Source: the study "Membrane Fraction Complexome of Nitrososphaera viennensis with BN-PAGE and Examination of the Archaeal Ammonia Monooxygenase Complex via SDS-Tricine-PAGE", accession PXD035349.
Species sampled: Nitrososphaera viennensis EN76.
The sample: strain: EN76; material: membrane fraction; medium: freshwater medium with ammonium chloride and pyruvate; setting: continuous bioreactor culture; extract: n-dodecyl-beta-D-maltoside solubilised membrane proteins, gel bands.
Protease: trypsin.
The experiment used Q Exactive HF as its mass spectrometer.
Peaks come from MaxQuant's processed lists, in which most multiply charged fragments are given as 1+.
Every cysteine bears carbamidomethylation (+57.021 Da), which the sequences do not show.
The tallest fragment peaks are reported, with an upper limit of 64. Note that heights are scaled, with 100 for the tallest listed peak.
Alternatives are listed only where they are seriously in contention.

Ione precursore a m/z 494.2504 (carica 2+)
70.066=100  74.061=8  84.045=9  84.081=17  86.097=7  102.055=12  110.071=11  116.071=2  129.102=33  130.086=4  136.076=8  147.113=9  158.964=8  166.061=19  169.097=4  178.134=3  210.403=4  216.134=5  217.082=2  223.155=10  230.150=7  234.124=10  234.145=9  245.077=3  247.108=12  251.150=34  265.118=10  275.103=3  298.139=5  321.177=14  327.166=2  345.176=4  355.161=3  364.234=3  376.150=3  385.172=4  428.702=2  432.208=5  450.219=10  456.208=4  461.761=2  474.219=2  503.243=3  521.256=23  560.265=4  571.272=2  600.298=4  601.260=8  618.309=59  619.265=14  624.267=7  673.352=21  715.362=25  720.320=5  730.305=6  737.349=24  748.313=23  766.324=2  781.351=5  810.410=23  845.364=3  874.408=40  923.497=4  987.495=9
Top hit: IHLENM(ox)SK
Estimated probability: 99%
Calculated monoisotopic mass: 986.4855 Da
Precursor mass error: +0.7 ppm
Share of listed intensity explained: 40%
Cleavages seen: 5 of 7
Protein: Flavin prenyltransferase UbiX (ubiX, A0A060HHC5)
Residues: 147-154
Observed mass: 986.486 Da
Assigned peaks: 84.045 (immonium E-H2O); 84.081 (immonium K-NH3); 86.097 (immonium L/I); 102.055 (immonium E); 110.071 (immonium H); 129.102 (y_1-H2O+); 130.086 (y_1-NH3+); 147.113 (y_1+); 216.134 (y_2-H2O+); 223.155 (a_2+); 234.145 (y_2+); 251.150 (b_2+); 364.234 (b_3+); 428.702 (y_7-H2O++); 560.265 (y_5-CH4SO+); 624.267 (y_5+); 673.352 (y_6-CH4SO+); 720.320 (y_6-NH3+); 737.349 (y_6+); 810.410 (y_7-CH4SO+); 874.408 (y_7+); 987.495 (precursor+)